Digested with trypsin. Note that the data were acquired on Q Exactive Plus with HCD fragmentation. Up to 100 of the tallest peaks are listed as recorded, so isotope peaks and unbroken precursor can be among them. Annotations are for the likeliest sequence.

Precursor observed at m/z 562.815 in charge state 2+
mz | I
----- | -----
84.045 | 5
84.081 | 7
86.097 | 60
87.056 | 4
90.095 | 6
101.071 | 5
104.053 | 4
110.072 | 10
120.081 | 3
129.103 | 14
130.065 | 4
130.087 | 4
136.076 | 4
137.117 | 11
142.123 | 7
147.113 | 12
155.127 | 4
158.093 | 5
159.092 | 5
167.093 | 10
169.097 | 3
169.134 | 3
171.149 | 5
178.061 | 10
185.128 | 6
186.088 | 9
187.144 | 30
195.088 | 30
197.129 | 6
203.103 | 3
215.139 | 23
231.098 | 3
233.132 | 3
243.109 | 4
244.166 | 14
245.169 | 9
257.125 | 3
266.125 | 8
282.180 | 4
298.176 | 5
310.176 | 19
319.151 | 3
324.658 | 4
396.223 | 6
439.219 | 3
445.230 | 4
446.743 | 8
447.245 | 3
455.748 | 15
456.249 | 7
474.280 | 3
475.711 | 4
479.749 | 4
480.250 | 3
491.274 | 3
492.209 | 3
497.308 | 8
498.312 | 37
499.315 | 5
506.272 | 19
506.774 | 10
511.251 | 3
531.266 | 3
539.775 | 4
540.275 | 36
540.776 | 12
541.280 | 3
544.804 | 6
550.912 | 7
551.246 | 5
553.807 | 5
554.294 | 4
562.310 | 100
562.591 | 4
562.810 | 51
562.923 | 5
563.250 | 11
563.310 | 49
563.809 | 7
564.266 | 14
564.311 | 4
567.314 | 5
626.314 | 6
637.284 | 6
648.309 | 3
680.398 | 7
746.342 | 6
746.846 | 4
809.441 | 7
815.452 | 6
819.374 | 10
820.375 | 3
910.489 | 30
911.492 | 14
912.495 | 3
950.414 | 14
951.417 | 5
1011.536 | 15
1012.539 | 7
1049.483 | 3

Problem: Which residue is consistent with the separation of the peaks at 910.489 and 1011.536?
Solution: gap=101.047; residue=threonine (T); residue mass=101.048

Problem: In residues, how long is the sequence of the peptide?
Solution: Residues: 9.

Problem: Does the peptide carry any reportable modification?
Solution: Modifications to report: none.

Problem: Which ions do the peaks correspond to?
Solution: imm(E-H2O) 84.045 | imm(K-NH3) 84.081 | imm(L/I) 86.097 | y1-H2O+ 129.103 | y1-NH3+ 130.087 | imm(Y) 136.076 | y1+ 147.113 | a2+ 187.144 | b2-H2O+ 197.129 | b2+ 215.139 | b3-H2O+ 298.176 | y2+ 310.176 | y6-H2O++ 396.223 | y3+ 439.219 | b4+ 445.230 | y7-H2O++ 446.743 | y7-H2O++ 13C 447.245 | y7++ 455.748 | y7++ 13C 456.249 | y8++ 506.272 | y8++ 13C 506.774 | precursor-H2O++ 553.807 | precursor++ 562.810 | precursor++ 13C 563.310 | precursor++ 13C2 563.809 | precursor++ 13C3 564.311 | y4+ 567.314 | y5+ 680.398 | y6+ 809.441 | b7+ 815.452 | y7+ 910.489 | y7+ 13C 911.492 | y7+ 13C2 912.495 | y8+ 1011.536 | y8+ 13C 1012.539

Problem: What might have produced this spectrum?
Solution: ITTEIKEYK (confident, 99%)

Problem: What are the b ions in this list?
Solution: b2, b4 and b7.

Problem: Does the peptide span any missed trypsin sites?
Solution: Missed after K6; count 1.

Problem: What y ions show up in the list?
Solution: y1, y2, y3, y4, y5, y6, y7 and y8.